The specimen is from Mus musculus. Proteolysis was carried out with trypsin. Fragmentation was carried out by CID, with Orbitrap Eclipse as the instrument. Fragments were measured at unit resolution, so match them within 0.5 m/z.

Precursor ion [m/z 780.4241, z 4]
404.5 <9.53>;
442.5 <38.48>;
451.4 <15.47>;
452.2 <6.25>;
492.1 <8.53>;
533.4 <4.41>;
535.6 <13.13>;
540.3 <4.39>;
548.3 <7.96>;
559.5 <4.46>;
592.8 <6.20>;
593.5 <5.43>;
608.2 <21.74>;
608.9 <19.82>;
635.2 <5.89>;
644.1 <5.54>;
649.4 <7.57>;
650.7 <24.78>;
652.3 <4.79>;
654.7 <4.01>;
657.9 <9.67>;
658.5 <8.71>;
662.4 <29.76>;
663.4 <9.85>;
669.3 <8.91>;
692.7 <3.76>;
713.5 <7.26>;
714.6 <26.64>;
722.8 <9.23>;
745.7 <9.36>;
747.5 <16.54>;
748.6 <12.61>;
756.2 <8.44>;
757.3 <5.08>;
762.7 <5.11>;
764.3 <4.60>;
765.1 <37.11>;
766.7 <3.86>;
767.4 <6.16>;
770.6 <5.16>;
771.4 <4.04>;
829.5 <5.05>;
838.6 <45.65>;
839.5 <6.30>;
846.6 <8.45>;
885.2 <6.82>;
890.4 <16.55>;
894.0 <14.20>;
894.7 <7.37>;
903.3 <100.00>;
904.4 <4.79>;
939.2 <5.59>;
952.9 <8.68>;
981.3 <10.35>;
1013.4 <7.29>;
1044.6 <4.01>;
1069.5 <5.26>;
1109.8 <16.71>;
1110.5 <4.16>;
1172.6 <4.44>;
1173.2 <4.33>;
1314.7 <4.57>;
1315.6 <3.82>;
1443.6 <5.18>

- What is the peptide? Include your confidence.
  [TMTpro]-VEELPGDNGVEFTQDDSVK[TMTpro]K[TMTpro]
P(correct): 99%

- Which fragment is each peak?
  451.4 = y1, 442.5 = y2++, 492.1 = y3++, 535.6 = y4++, 650.7 = y6++, 714.6 = y7++, 765.1 = y8++, 838.6 = y9++, 903.3 = y10++, 952.9 = y11++, 981.3 = y12++, 1172.6 = y16++, 404.5 = b1, 533.4 = b2, 662.4 = b3, 1044.6 = b7, 1314.7 = b10, 657.9 = b10++, 1443.6 = b11, 722.8 = b11++, 846.6 = b13++, 894.0 = y10-H2O++, 713.5 = b11-H2O++, 1109.8 = b18-H2O++, 747.5 = a4, 452.2 = y1 isotope, 663.4 = b3 isotope, 1315.6 = b10 isotope

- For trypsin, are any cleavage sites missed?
  The chain stayed uncut after K19, which makes 1.

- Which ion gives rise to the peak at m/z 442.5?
  The peak at m/z 442.5 comes from y2++, that is, the last 2 residues (KK), charge 2+.

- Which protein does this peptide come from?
  F-box only protein 2 (Fbxo2, Q80UW2), residues 152 to 171.